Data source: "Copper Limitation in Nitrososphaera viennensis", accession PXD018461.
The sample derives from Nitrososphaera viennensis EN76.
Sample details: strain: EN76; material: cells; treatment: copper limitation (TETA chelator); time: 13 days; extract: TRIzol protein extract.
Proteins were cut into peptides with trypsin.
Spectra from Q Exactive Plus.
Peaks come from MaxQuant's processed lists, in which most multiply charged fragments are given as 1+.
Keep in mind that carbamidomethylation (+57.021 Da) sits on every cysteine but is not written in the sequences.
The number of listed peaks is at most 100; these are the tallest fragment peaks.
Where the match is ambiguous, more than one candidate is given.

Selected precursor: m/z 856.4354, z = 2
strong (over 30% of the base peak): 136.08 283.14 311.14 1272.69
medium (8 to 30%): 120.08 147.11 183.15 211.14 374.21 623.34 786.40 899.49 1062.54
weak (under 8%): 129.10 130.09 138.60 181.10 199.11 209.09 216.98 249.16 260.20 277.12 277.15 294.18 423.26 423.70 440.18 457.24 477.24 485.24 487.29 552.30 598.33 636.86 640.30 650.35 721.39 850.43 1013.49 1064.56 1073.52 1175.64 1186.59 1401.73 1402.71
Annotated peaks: 120.08 F immonium, 129.10 y1-H2O, 130.09 y1-NH3, 136.08 Y immonium, 147.11 y1, 183.15 int(PL-CO), 211.14 int(PL), 249.16 int(LY-CO), 260.20 y2, 277.12 int(FE), 277.15 int(LY), 283.14 a2, 311.14 b2, 374.21 int(PLY), 423.26 y3, 440.18 b3, 477.24 int(LYAE), 487.29 int(PLYL), 552.30 y4, 623.34 y5, 650.35 int(PLYLY), 721.39 int(PLYLYA), 786.40 y6, 899.49 y7, 1062.54 y8, 1175.64 y9, 1272.69 y10, 1401.73 y11
Peptide call: YFEPLYLYAEYLK 99%
PTMs: none | Chemical formula: C87H118N14O22 | Calculated monoisotopic mass: 1710.8545 Da | Error: +1.0 ppm | Explained intensity: 92% | Residues whose order the peaks leave open: Y1-F2